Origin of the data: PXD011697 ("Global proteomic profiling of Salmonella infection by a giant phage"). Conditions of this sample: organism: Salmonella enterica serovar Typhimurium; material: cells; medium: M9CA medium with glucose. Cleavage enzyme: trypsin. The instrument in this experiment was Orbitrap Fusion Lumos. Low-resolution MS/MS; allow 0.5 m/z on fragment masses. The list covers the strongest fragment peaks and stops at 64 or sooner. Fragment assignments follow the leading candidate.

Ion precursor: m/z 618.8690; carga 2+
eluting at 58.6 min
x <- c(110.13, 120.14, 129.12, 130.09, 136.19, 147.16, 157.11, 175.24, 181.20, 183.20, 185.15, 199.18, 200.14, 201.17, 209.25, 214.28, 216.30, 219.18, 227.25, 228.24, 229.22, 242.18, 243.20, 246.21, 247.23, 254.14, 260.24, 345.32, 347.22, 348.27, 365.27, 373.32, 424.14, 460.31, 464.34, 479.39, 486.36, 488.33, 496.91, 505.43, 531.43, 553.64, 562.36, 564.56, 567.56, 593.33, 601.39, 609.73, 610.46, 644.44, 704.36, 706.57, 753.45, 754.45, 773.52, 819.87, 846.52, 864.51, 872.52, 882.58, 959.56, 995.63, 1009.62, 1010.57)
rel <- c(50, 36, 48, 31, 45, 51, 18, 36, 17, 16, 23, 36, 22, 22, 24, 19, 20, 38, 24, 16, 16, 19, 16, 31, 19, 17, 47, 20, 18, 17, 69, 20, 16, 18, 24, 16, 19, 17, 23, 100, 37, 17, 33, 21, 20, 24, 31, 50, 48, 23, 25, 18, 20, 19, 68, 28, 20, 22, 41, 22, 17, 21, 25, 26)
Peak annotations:
| m/z | ion |
|---|---|
| 147.16 | y1 |
| 260.24 | y2 |
| 373.32 | y3 |
| 531.43 | y5 |
| 644.44 | y6 |
| 773.52 | y7 |
| 872.52 | y8 |
| 1009.62 | y9 |
| 505.43 | y9^2 |
| 562.36 | y10^2 |
| 365.27 | b3 |
| 464.34 | b4 |
| 593.33 | b5 |
| 706.57 | b6 |
| 864.51 | b8 |
| 129.12 | y1-H2O |
| 242.18 | y2-H2O |
| 347.22 | b3-H2O |
| 846.52 | b8-H2O |
| 959.56 | b9-H2O |
| 609.73 | p-H2O^2 |
| 110.13 | immonium H |
Candidate: LNHVEIGTILK
Probability: 0.99
Precursor error: -0.3 ppm | Intensity explained: 46% | Observed mass: 1235.723 Da